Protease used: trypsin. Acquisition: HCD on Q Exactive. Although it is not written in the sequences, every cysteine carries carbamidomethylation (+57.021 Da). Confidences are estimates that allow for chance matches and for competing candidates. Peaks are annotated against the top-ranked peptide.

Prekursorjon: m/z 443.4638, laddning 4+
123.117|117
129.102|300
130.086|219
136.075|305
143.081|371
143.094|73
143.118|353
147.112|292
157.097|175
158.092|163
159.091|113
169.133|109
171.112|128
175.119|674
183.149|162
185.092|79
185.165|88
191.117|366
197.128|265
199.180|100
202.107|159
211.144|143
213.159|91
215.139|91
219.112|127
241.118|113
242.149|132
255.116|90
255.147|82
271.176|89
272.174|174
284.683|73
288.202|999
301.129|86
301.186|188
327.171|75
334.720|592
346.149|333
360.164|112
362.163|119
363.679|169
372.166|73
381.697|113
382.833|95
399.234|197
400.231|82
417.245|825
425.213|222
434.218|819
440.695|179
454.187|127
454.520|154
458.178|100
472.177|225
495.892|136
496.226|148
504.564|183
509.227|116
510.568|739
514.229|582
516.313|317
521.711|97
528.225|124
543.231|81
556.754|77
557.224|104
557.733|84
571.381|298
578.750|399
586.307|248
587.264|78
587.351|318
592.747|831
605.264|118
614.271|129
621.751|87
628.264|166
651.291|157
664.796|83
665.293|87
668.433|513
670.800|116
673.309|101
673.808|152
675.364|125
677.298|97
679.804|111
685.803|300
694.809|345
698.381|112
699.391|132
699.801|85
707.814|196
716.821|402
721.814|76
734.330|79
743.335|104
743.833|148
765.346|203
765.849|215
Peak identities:
| m/z | ion |
|---|---|
| 175.119 | y1 |
| 288.202 | y2 |
| 417.245 | y3 |
| 516.313 | y4 |
| 587.351 | y5 |
| 673.309 | y13++ |
| 716.821 | y14++ |
| 765.346 | y15++ |
| 143.081 | b2 |
| 242.149 | b3 |
| 158.092 | y1-NH3 |
| 271.176 | y2-NH3 |
| 399.234 | y3-H2O |
| 556.754 | y10-H2O++ |
| 664.796 | y13-NH3++ |
| 707.814 | y14-H2O++ |
| 665.293 | y13-NH3++ iso1 |
| 673.808 | y13++ iso1 |
| 765.849 | y15++ iso1 |
Shortlist:
- AAVPSGASTGAFEAVELR plus a calcium ion in place of two protons (+37.947 Da), site not determined, probability 90%
Measured neutral mass: 1769.826 Da